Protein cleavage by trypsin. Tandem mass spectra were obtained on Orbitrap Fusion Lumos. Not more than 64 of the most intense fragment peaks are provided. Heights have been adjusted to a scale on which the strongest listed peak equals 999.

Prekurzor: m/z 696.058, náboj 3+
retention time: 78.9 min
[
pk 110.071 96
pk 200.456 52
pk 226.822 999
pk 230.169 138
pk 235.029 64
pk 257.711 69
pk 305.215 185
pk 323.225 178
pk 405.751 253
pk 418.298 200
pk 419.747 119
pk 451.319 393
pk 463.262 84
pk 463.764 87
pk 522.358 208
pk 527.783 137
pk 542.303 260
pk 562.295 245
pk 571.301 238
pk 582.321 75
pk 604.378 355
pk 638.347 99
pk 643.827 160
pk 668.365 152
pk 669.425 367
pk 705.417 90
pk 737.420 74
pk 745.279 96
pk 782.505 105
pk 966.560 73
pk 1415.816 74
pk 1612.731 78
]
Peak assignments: 110.071 (immonium H), 305.215 (intact tag), 418.298 (b1), 419.747 (b4 2+), 451.319 (y1), 463.262 (b5 2+), 463.764 (b5 2+ isotope), 522.358 (y2), 527.783 (b6 2+), 562.295 (b7-H2O 2+), 571.301 (b7 2+), 604.378 (b2), 643.827 (b8-H2O 2+), 669.425 (y3), 782.505 (y4)
Shortlist:
1. (tmtpro)-LWPHSESYIFAK(tmtpro), 99%
Monoisotopic mass: 2085.1544 Da
Matched intensity: 51%
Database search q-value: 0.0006
Order not fixed by the main ion series: P3-H4